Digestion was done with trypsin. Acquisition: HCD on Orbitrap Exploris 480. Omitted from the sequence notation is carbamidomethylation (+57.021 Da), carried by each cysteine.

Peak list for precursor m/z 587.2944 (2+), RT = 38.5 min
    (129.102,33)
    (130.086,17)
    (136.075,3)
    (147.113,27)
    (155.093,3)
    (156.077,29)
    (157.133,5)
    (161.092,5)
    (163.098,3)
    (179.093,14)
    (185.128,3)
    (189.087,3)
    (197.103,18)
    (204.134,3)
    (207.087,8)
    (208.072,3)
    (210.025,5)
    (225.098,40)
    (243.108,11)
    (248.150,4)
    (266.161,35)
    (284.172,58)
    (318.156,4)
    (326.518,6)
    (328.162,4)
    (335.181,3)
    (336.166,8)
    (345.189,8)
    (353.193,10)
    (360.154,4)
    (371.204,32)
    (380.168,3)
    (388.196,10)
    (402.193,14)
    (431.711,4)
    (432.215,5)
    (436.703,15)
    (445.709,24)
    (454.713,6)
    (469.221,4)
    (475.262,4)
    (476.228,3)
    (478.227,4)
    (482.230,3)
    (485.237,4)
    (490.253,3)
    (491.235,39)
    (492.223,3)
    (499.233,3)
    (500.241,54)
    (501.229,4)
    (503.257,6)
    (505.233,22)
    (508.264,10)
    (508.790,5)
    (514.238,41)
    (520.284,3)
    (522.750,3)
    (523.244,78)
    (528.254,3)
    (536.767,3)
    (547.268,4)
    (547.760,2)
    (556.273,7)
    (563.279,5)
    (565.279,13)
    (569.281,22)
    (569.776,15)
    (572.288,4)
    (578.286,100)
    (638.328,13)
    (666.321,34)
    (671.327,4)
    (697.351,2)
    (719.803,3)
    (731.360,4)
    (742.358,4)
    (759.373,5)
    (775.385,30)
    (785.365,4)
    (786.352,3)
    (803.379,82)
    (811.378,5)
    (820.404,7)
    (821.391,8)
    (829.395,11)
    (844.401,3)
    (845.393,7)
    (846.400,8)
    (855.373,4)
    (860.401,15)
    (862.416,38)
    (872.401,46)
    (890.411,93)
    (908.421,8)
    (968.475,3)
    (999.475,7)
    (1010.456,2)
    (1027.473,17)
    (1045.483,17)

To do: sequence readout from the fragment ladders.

The precursor at m/z 587.2944 with charge 2+ has a neutral mass of 1172.574 Da.

The y series goes from the C-terminus, and its starting value is water plus a proton (19.018):
y1 147.113: +128.095 = K
y2 284.172: +137.059 = H
y3 371.204: +87.032 = S
y4 508.264: +137.060 = H
y5 671.327: +163.063 = Y
y6 742.358: +71.031 = A
y7 829.395: +87.037 = S
MH+ exceeds the last y ion by 344.19, corresponding to an unresolved gap

b series read N-terminus first; origin at a proton (1.007):
b2 189.087: +188.080 = a gap (could be G + M, or S + T, in either order)
b3 345.189: +156.102 = R
b5 503.257: +158.068 = a gap (could be A + S, or G + T, in either order)
b6 666.321: +163.064 = Y
b7 803.379: +137.058 = H
b8 890.411: +87.032 = S
b9 1027.473: +137.062 = H
Interval from the last b ion to the full peptide (MH+ less H2O): 128.10 = K

Result: <188.080>RSAYHSHK, incomplete where a mass is shown.

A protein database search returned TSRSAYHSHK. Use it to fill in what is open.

188.080 = TS (calculated 188.080)
Whole peptide: calculated 1172.569 Da, measured 1172.574.

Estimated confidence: 99%
Explained peaks: {"y1": 147.113, "y2": 284.172, "y3": 371.204, "y4": 508.264, "y5": 671.327, "y5++": 336.166, "y6": 742.358, "y7": 829.395, "y9++": 536.767, "b2": 189.087, "b3": 345.189, "b5": 503.257, "b6": 666.321, "b7": 803.379, "b7++": 402.193, "b8": 890.411, "b8++": 445.709, "b9": 1027.473, "b9++": 514.238, "y1-H2O": 129.102, "y1-NH3": 130.086, "y2-H2O": 266.161, "y3-H2O": 353.193, "y4-H2O": 490.253, "y4-NH3": 491.235, "y7-H2O": 811.378, "y8-NH3": 968.475, "y9-NH3++": 528.254, "b3-NH3": 328.162, "b7-H2O": 785.365, "b7-NH3": 786.352, "b8-H2O": 872.401, "b8-H2O++": 436.703, "b9-H2O++": 505.233, "a2": 161.092, "a5": 475.262, "a6": 638.328, "a7": 775.385, "a8": 862.416, "a9": 999.475, "prec-H2O++": 578.286, "HS-CO internal": 197.103, "HS-H2O internal": 207.087, "HS internal": 225.098, "Y immonium": 136.075}